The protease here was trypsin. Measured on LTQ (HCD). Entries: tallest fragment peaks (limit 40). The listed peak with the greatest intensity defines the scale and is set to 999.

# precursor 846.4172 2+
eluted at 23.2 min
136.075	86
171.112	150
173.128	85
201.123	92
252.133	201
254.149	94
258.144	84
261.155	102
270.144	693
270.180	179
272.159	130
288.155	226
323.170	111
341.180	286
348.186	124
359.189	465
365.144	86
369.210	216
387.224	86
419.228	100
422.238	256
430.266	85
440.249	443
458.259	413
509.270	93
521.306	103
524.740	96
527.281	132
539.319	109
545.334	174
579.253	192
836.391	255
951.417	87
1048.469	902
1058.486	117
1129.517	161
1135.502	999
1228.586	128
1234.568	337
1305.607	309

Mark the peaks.
261.16 is y3 +GGK, 348.19 is y4 +S, 419.23 is y5 +A, 579.25 is y6 +C[+57.0215], 836.39 is y9 +GSL, 951.42 is y10 +D, 1048.47 is y11 +P, 524.74 is y11^2, 1135.50 is y12 +S, 1234.57 is y13 +V, 1305.61 is y14 +A, 288.16 is b3 +VST, 387.22 is b4 +V, 458.26 is b5 +A, 270.14 is b3-18, 369.21 is b4-18, 440.25 is b5-18, 539.32 is b6-18, 430.27 is a5, 171.11 is internal-VA, 173.13 is internal-TV-28, 201.12 is internal-TV, 254.15 is internal-TVA-18, 258.14 is internal-AVS, 270.18 is internal-VAV, 272.16 is internal-TVA, 359.19 is internal-STVA

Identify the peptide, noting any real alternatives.
1) VSTVAVSPDGSLC[+57.0215]ASGGK: 0.99

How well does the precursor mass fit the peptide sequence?
The theoretical value, m/z 846.4171, yields a relative error of +0.1 ppm.

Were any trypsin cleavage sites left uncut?
None present.

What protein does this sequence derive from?
Small ribosomal subunit protein RACK1z (RACK1A, O24456), residues 197 to 214.

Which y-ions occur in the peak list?
y3, y4, y5, y6, y9, y10, y11, y12, y13 and y14.